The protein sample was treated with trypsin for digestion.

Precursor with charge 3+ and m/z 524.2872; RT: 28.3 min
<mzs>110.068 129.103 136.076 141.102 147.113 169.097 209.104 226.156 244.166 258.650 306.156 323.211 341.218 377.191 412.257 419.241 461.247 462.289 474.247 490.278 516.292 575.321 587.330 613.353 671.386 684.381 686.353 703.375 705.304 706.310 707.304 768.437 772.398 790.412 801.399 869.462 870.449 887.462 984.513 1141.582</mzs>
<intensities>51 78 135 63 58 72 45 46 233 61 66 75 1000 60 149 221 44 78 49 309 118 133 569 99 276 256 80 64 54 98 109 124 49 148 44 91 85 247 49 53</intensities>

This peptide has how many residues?
It has 15 residues.

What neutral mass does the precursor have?
Neutral mass: 1569.840 Da; formula: (m/z − 1.00728) × 3.

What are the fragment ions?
{"147.113": "y1 +K", "244.166": "y2 +P", "341.218": "y3 +P", "412.257": "y4 +A", "575.321": "y5 +Y", "703.375": "y6 +Q", "790.412": "y7 +S", "887.462": "y8 +P", "984.513": "y9 +P", "169.097": "b2 +AP", "377.191": "b4 +AH", "490.278": "b5 +L", "587.330": "b6 +P", "684.381": "b7 +P", "129.103": "y1-H2O", "226.156": "y2-H2O", "686.353": "y6-NH3", "772.398": "y7-H2O", "869.462": "y8-H2O", "1141.582": "b11-H2O", "141.102": "a2", "209.104": "int. AH", "306.156": "int. PAH", "419.241": "int. PAHL", "516.292": "int. PAHLP", "136.076": "imm Y"}

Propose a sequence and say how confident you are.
{"APAHLPPPSQYAPPK": "90%"}
Another precursor seems to contribute: KMGVEC[Carbamidomethyl]PPPLTNAR (3+, m/z 523.93): y4 461.247, y6 671.386, b6 705.304, y7 768.437